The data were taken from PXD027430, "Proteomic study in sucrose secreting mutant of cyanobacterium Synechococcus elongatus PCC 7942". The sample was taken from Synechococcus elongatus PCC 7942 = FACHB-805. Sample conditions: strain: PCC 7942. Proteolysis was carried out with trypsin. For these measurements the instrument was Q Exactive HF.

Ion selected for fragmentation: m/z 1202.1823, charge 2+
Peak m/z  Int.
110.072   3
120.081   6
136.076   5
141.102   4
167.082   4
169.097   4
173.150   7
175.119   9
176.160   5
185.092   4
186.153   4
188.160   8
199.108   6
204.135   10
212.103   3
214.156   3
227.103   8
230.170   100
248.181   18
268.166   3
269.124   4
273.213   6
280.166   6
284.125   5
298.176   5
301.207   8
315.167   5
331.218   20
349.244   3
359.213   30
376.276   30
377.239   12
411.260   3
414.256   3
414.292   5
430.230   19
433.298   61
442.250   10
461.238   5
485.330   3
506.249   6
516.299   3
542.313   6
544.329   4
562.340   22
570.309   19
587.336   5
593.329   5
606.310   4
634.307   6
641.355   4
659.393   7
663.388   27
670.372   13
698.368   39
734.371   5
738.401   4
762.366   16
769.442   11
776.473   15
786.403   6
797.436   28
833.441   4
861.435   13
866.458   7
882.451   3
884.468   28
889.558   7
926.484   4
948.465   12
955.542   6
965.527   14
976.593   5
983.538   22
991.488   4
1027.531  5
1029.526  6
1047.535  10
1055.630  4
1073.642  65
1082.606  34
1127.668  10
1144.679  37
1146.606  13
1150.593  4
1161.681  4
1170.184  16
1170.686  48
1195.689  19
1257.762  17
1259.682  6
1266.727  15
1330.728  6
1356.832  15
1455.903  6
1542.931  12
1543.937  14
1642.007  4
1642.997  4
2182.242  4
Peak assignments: y_1 +K(tmt) (376.276); y_2 +G (433.298); y_3 +E (562.340); y_4 +T (663.388); y_5 +L (776.473); y_6 +L (889.558); y_7 +S (976.593); y_8 +P (1073.642); y_9 +A (1144.679); y_10 +I (1257.762); y_11 +V (1356.832); y_12 +V (1455.903); y_13 +S (1542.931); y_14 +V (1642.007); b_1 +(tmt)-E (359.213); b_2 +M(ox) (506.249); b_3 +Q (634.307); b_4 +Q (762.366); b_5 +V (861.435); b_6 +S (948.465); b_7 +V (1047.535); b_8 +V (1146.606); b_9 +I (1259.682); b_10 +A (1330.728); y_3-H2O (544.329); y_8-H2O (1055.630); b_2-CH4SO (442.250); b_3-CH4SO (570.309); b_4-CH4SO (698.368); b_5-CH4SO (797.436); b_6-CH4SO (884.468); b_7-CH4SO (983.538); b_7-H2O (1029.526); b_8-CH4SO (1082.606); b_9-CH4SO (1195.689); b_10-CH4SO (1266.727); a_1 (331.218); a_3 (606.310); a_4 (734.371); a_5 (833.441); precursor-CH4SO++ (1170.184); PSL-H2O internal (280.166); PSL internal (298.176); QVS internal (315.167); PSLL internal (411.260); PSLLTE internal (641.355); intact tag (230.170); y_13 13C (1543.937); y_14 13C (1642.997)
Best hit: (tmt)-EM(ox)QQVSVVIAPSLLTEGK(tmt) (prob. 0.99)
Theoretical neutral mass: 2402.3496 Da
Mass error: +0.2 ppm
Bonds covered: 17 of 17
Protein match: IMP dehydrogenase related 2 (Synpcc7942_1831, Q31M58)
Protein's organism: Synechococcus elongatus
Residues whose order the peaks leave open: none